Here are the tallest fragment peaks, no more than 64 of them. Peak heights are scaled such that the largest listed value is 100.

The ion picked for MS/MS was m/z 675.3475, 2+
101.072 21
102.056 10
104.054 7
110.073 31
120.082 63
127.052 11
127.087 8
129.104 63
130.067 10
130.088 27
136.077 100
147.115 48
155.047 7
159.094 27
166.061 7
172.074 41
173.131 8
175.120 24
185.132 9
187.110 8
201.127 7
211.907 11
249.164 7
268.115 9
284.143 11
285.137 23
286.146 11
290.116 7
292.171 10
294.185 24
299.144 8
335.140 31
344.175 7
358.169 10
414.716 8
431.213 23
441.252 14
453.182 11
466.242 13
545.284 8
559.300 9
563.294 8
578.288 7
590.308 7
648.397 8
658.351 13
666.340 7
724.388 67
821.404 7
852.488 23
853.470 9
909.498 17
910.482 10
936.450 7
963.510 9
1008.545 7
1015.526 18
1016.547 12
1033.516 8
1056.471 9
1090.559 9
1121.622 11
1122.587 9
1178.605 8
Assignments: [(136.077, "imm. Y"), (724.388, "y5"), (120.082, "imm. F"), (129.104, "y1-H2O"), (147.115, "y1"), (172.074, "b2"), (335.140, "b3"), (130.088, "y1-NH3"), (159.094, "imm. W"), (294.185, "y2"), (852.488, "y6"), (431.213, "int(PWF)"), (441.252, "y3"), (284.143, "int(PW)"), (292.171, "int(YK)"), (1178.605, "y8"), (666.340, "prec-H2O^2"), (155.047, "b2-NH3")]
First choice: GNYYKPWFFK
Confidence: 0.99
Chemical formula: C70H88N14O14 | Calculated mass: 1348.6604 Da | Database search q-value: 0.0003 | Cleavage: one end was not made by the enzyme

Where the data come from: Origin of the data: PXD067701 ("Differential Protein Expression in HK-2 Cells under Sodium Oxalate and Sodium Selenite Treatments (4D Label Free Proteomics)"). Sample: Homo sapiens. The peptides come from proteins digested with trypsin. Precursors were fragmented using HCD; instrument: Q Exactive.